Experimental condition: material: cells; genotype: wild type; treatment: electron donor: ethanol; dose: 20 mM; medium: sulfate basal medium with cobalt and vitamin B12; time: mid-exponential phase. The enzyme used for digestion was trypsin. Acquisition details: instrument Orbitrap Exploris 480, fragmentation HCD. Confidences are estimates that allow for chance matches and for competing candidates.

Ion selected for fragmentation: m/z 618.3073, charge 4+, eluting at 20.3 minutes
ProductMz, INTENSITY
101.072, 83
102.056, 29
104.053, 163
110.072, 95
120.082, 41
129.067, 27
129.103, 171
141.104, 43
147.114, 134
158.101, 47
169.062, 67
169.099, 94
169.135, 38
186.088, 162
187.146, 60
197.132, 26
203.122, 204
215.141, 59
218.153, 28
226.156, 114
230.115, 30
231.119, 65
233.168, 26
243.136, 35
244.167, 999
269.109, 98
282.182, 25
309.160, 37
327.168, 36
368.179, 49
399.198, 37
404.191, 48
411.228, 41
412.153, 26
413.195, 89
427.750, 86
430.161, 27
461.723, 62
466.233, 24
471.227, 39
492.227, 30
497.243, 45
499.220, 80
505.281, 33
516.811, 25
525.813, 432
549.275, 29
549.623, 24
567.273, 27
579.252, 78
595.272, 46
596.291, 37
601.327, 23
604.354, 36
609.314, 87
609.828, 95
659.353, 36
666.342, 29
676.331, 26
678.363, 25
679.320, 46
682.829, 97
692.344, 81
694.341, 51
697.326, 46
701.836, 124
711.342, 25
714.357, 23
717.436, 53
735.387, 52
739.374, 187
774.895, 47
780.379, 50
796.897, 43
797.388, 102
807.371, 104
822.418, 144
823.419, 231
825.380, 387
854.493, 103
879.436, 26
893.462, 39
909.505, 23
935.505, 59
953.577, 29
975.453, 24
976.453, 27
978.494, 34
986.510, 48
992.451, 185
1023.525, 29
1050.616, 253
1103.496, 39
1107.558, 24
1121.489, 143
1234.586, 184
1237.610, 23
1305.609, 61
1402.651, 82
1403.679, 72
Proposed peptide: MVMHPTQPALEGQDISGYRDPK
Confidence: very high
PTMs: none
Chemical formula: C106H168N30O34S2
Precursor error: +8.9 ppm
Protein match: Chemotaxis protein (C3Y92_18245, A0A4P6HP75)
Order not shown by the fragments: M3-H4, P5-T6, E11-D14, Y18-D20
Ion assignments: imm. Q 101.072, imm. E 102.056, imm. M 104.053, imm. H 110.072, y1-H2O 129.103, internal-PA-CO 141.104, y1 147.114, internal-PA 169.099, a2 203.122, internal-LE-CO 215.141, y2-H2O 226.156, internal-TQ 230.115, b2 231.119, internal-LE 243.136, y2 244.167, internal-MH 269.109, internal-PAL 282.182, internal-PTQ-H2O 309.160, internal-PTQ 327.168, internal-VMH 368.179, b7-H2O(2+) 404.191, internal-PALE 411.228, b7(2+) 413.195, internal-EGQD 430.161, b8(2+) 461.723, a4 471.227, internal-GYRD 492.227, b9(2+) 497.243, b4 499.220, y15(3+) 549.275, y11-H2O(2+) 609.314, y5 678.363, b6-H2O 679.320, y12(2+) 682.829, b6 697.326, b13-H2O(2+) 701.836, y6 735.387, y13(2+) 739.374, y14(2+) 774.895, y21(3+) 780.379, a7 797.388, b7-H2O 807.371, y7 822.418, y15(2+) 823.419, b7 825.380, y8 935.505, b9-H2O 975.453, b9-NH3 976.453, y18(2+) 986.510, b13-H2O 1402.651, b13-NH3 1403.679
Likely co-fragmented peptide: GQPVHLVTWAK [z=2] - b2 186.088, y2 218.153, y4 505.281, y5 604.354, y6 717.436, y7 854.493, y9 1050.616